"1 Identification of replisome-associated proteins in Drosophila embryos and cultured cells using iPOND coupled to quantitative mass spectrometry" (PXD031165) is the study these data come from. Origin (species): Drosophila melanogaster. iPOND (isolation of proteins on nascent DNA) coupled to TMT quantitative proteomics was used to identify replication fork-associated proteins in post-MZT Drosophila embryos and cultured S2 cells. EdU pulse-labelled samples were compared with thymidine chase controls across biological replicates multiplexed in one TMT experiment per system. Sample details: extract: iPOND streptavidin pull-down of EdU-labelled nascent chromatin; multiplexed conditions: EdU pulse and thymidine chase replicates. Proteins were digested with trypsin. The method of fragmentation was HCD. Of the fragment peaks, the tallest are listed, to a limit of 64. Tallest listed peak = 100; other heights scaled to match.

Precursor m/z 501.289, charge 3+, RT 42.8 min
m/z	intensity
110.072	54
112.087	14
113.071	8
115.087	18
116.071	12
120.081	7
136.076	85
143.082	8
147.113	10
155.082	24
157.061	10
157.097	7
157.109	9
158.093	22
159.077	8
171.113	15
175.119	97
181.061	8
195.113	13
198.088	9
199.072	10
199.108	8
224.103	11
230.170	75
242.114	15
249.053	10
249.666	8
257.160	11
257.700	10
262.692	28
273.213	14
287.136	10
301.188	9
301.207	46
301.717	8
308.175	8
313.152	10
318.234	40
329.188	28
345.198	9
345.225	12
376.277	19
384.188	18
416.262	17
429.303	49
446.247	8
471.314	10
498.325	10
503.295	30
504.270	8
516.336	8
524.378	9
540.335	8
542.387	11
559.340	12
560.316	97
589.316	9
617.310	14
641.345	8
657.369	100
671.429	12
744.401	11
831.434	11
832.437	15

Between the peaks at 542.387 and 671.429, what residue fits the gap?
Delta = 129.042; match: glutamate (E) (residue mass 129.043).

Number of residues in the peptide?
The peptide has 13 residues.

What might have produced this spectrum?
AK(tmt)LESSPGSAAVR
How sure: almost certain

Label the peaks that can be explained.
y_7 657.369
y_6 560.316
y_1 175.119
whole tag 230.170
b_2 429.303
y_5 503.295
b_3-18^2+ 262.692
y_7^2+ 329.188
PG internal 155.082
y_1-17 158.093
AA-28 internal 115.087
PGSAA internal 384.188
y_4 416.262
AV internal 171.113
SPG internal 242.114
Imm-R-17 112.087
y_3 345.225
b_4 671.429
SPG-18 internal 224.103
y_8 744.401
b_3 542.387
y_2-17 257.160
y_9 831.434
GSAA internal 287.136
PGSA internal 313.152
y_1-18 157.109
b_3-18 524.378
SA internal 159.077
AA internal 143.082

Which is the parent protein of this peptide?
BCL7-like (BCL7-like, O76857), residues 58 to 70.

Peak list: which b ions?
b2, b3 and b4.

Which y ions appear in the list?
y1, y3, y4, y5, y6, y7, y8 and y9.